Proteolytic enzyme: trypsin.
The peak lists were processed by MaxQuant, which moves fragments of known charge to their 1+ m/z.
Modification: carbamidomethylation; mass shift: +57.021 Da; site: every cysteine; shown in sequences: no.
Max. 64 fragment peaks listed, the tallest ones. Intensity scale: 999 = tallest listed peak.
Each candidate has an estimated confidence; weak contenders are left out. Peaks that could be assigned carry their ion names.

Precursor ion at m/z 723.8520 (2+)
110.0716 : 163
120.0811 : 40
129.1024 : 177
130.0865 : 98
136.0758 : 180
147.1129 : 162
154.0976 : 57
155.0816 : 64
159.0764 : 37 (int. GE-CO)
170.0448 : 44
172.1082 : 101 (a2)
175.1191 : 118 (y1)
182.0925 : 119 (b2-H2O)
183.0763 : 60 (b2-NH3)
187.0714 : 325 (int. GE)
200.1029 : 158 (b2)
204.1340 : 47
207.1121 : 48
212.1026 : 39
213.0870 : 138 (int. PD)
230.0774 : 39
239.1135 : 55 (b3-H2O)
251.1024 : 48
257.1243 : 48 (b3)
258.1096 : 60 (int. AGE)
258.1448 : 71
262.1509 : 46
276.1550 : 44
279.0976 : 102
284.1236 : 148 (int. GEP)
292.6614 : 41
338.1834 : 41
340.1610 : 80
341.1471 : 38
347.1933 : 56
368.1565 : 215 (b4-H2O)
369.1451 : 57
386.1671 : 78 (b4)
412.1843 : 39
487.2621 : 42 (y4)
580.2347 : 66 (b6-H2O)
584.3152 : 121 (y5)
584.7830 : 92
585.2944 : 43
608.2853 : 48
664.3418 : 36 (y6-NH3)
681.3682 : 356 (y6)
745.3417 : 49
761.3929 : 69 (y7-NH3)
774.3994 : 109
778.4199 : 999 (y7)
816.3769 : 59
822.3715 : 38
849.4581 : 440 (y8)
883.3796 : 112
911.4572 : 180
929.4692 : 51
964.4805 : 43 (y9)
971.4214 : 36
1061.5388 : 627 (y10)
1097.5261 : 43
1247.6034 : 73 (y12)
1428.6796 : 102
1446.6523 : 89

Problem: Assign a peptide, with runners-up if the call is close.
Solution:
  QAGEPDAPPPPTNR (confidence 0.99)

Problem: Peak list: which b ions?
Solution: b2, b3 and b4.

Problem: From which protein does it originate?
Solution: CAP-Gly domain-containing linker protein 1 isoform X1 (LOC118266969, A0A9R0EIB9, Spodoptera frugiperda), residues 1786 to 1799; it is shared, with other genes numbering 1.